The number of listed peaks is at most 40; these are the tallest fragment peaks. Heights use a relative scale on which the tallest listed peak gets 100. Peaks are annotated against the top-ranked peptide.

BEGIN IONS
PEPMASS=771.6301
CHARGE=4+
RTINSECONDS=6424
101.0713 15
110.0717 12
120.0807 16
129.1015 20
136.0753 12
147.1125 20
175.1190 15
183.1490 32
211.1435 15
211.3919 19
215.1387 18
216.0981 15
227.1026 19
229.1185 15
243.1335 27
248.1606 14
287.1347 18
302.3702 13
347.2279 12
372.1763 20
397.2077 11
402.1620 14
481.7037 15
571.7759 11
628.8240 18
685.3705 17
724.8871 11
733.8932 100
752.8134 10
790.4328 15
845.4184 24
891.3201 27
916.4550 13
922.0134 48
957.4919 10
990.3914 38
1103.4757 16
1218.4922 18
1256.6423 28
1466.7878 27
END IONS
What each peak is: 147.1125 -> y1 +K, 248.1606 -> y2 +T, 347.2279 -> y3 +V, 957.4919 -> y9, 1256.6423 -> y12 +GEL, 628.8240 -> y12++, 685.3705 -> y13++ +I, 1466.7878 -> y14 +P, 733.8932 -> y14++, 790.4328 -> y15++ +L, 891.3201 -> b8, 990.3914 -> b9 +V, 1103.4757 -> b10 +L, 1218.4922 -> b11 +D, 752.8134 -> b14++ +SQA, 129.1015 -> y1-H2O, 724.8871 -> y14-H2O++, 101.0713 -> a2, 183.1490 -> internal-LP-CO, 211.1435 -> internal-LP, 215.1387 -> internal-EL-CO, 216.0981 -> internal-SQ, 229.1185 -> internal-LD, 243.1335 -> internal-EL, 287.1347 -> internal-SQA, 397.2077 -> internal-PIGE, 402.1620 -> internal-DSQA, 110.0717 -> Imm-H
Interpretation: GAC(+57.02)DSREDVLDSQALPIGELDSAHSIVTK, probability 0.90
Mods: carbamidomethylation on C3 | Calculated mass: 3082.4877 Da | Share of listed intensity explained: 72% | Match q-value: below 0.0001 | Protein match: Formin-2 (Fmn2, Q9JL04) | Species: Mus musculus | Observed mass: 3082.491 Da | Order not fixed by the main ion series: G1-D8, S12-A14, G18-L20, D21-I26

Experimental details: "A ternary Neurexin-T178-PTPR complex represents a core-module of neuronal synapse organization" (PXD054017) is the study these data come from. Organisms in this study: Mus musculus and Rattus norvegicus. The sample: material: brain membrane fraction; treatment: none (input membranes); method: Q Exactive HF-X, HCD top25. The protease used was trypsin. Fragmentation: HCD.